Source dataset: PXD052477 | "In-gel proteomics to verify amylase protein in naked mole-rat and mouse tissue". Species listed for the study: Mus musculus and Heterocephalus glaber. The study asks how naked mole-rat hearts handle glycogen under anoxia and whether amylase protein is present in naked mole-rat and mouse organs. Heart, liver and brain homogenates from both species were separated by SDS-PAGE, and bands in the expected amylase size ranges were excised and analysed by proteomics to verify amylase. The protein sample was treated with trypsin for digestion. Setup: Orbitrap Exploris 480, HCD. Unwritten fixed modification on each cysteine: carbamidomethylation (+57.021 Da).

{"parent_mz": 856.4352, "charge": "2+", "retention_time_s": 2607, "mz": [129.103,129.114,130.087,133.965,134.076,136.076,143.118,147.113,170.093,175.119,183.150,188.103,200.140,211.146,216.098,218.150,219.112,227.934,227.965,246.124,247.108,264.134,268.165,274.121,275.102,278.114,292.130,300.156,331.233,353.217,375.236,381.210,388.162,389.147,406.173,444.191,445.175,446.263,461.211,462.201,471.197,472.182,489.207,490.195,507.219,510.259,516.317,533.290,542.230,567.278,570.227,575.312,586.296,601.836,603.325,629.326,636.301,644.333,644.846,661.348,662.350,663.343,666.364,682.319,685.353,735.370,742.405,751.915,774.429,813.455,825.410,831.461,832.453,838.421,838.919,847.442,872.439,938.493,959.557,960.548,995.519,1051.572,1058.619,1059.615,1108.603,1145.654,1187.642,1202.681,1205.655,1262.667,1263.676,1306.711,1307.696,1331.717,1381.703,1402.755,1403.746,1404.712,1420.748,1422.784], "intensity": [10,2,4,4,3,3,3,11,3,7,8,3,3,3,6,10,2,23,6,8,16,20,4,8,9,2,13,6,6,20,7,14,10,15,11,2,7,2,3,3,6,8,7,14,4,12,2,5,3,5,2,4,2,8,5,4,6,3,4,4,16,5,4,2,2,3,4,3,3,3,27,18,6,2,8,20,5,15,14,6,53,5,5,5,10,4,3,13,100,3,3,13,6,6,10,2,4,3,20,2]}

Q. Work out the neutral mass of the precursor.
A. In daltons, 1710.856, from (m/z − 1.00728) × 2.

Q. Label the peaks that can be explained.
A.
175.12	y1
375.24	y3
575.31	y5
662.35	y6
825.41	y7
938.49	y8
995.52	y9
1108.60	y10
1205.66	y11
603.33	y11++
1306.71	y12
1420.75	y13
292.13	b2
406.17	b3
507.22	b4
644.33	y6-H2O
1187.64	y11-H2O
644.85	y12-H2O++
274.12	b2-H2O
275.10	b2-NH3
388.16	b3-H2O
389.15	b3-NH3
489.21	b4-H2O
490.20	b4-NH3
264.13	a2
183.15	int. PI-CO
188.10	int. NT-CO
211.15	int. PI
216.10	int. NT
268.17	int. PIG
278.11	int. YN
129.11	Imm-R
136.08	Imm-Y

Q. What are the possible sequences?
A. QYNTPIGLYSAESLR - near certain

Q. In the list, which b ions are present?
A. b2, b3 and b4.